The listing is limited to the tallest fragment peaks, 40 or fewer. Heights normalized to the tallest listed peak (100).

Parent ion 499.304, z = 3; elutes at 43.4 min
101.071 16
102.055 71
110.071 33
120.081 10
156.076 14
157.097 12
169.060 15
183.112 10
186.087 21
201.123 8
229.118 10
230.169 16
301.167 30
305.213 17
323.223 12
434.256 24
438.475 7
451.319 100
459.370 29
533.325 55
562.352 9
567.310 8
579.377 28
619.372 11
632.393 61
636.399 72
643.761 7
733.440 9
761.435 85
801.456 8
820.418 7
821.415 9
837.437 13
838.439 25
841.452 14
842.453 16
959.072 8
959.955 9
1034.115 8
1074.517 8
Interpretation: [TMTpro]-EVVEVGQK[TMTpro]
Estimated confidence: high, 99%
Monoisotopic mass: 1494.8903 Da; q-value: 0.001; Protein: STE20-like serine/threonine-protein kinase (SLK, Q9H2G2); Residues: 576-583; Residues whose order the peaks leave open: none
Assignments:
y1	451.319
b4	761.435
y3	636.399
immonium E	102.055
b3	632.393
b2	533.325
y2	579.377
b1	434.256
GQ internal	186.087
tag ion	305.213
immonium Q	101.071
VG internal	157.097
y3-NH3	619.372
VE internal	229.118
y2-NH3	562.352
a4	733.440
VE-CO internal	201.123

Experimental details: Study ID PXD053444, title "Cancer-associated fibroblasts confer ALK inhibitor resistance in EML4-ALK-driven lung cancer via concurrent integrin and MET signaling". Sample source (organism): Homo sapiens. For digestion, trypsin was used. The fragmentation method was HCD, and the measurements were made on Q Exactive.